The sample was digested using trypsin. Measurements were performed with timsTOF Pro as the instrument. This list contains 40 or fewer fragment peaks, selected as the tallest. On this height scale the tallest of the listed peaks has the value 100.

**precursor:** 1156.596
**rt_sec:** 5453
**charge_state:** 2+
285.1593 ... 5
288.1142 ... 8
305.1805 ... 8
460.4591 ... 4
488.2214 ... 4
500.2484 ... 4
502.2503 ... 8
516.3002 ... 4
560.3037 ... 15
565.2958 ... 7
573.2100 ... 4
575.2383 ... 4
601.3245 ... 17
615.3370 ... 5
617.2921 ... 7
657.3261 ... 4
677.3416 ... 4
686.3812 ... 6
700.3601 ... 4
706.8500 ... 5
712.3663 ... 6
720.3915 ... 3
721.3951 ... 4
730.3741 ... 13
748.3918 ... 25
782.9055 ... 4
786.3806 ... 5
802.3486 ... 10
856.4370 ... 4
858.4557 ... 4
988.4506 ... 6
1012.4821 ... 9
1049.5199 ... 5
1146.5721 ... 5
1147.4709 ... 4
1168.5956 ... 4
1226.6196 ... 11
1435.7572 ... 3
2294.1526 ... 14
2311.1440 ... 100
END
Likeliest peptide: ADTLSLFPATFVTAAM[Oxidation]VPSATGK (0.90)
Chemical formula: C104H166N24O33S; Calculated monoisotopic mass: 2311.1770 Da; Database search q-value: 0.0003; Protein match: ferroxidase (LOC106563910, A0ABM3CI39); Residues: 320-342; Observed mass: 2311.177 Da; Order not shown by the fragments: A1-T3, L4-L6, P8-V12, T13-A14, A15-V17, P18-A20, T21-K23
Interpreted peaks: b3 288.1142, y3 305.1805, y6 560.3037, b6 601.3245, a7 720.3915, b7-H2O 730.3741, b7 748.3918, y16++ 782.9055, y17++ 856.4370, y11 1049.5199, b11-H2O 1146.5721, b14 1435.7572